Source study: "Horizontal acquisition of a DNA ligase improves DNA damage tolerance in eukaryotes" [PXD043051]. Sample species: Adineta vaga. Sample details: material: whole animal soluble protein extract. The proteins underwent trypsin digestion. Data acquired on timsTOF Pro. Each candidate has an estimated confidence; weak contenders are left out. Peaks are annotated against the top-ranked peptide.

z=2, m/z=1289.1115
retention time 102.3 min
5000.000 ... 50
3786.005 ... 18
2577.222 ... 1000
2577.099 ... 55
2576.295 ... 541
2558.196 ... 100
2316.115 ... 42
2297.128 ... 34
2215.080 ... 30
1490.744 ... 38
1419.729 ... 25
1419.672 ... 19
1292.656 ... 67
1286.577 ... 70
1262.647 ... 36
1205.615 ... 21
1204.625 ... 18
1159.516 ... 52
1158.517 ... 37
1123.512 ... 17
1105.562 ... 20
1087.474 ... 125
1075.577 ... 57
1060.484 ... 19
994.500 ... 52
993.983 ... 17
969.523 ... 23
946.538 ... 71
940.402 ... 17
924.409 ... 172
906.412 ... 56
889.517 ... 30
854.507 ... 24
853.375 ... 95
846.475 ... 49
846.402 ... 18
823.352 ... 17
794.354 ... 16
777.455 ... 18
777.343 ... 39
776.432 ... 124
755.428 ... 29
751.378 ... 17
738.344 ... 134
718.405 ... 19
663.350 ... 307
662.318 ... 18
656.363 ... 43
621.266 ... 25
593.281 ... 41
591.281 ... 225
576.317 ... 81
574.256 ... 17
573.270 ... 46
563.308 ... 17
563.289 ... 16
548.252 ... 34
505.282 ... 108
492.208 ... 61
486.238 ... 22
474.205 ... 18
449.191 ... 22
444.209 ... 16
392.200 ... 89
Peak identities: 2577.222 prec; 663.350 y6; 591.281 b5; 924.409 b8; 738.344 b6; 1087.474 b9; 776.432 y7; 505.282 y4; 853.375 b7; 392.200 y3; 576.317 y5; 946.538 y9; 1286.577 b11; 492.208 b4; 1075.577 y10; 906.412 b8-H2O; 1159.516 b10 isotope; 573.270 b5-H2O; 1490.744 y14; 1158.517 b10; 2297.128 y21-H2O; 889.517 y8; 1419.729 y13; 474.205 b4-H2O; 1204.625 y11; 993.983 y18++; 574.256 b5-NH3
Top hit: DFTQVFDAYAQSEEGLISALMNK
Confidence: secure
Modifications: none
Molecular formula: C114H173N27O39S
Mass error: -0.8 ppm
Matched intensity: 66%
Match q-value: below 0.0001
Neutral mass: 2576.208 Da